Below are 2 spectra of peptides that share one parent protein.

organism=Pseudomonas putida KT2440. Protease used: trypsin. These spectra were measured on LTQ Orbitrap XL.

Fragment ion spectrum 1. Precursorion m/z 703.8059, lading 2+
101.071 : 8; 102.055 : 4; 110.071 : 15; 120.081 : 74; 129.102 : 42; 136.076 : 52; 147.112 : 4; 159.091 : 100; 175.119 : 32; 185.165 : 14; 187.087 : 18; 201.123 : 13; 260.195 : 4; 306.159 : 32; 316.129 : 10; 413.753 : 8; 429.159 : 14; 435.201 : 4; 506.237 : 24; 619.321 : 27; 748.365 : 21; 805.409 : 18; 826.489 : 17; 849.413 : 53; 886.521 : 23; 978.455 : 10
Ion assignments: 101.071 is imm(Q); 102.055 is imm(E); 159.091 is imm(W); 175.119 is y1; 306.159 is y2; 316.129 is int. WE; 429.159 is b3; 435.201 is y3; 506.237 is y4; 619.321 is y5; 748.365 is y6; 849.413 is y7; 978.455 is y8
Putative peptide: [Gln->pyro-Glu]-QMWETELAEMR (99%)

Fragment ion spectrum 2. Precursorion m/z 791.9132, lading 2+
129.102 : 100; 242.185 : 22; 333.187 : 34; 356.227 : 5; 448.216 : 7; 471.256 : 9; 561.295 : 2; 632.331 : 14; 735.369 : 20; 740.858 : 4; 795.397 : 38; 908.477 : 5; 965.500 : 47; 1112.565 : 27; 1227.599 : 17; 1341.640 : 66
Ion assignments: 242.185 is b2; 333.187 is y3; 356.227 is b3; 448.216 is y4; 471.256 is b4; 561.295 is y5; 632.331 is y6; 735.369 is y13++; 795.397 is y7; 908.477 is y8; 965.500 is y9; 1112.565 is y10; 1227.599 is y11; 1341.640 is y12
Putative peptide: LKNDFGIYALDTGR (99%)

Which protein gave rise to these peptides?
Aminotransferase (tyrB, Q88LG1).

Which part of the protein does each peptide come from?
QMWETELAEMR (307-317), LKNDFGIYALDTGR (363-376).

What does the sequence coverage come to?
Together they cover 25 out of 398 residues (6%).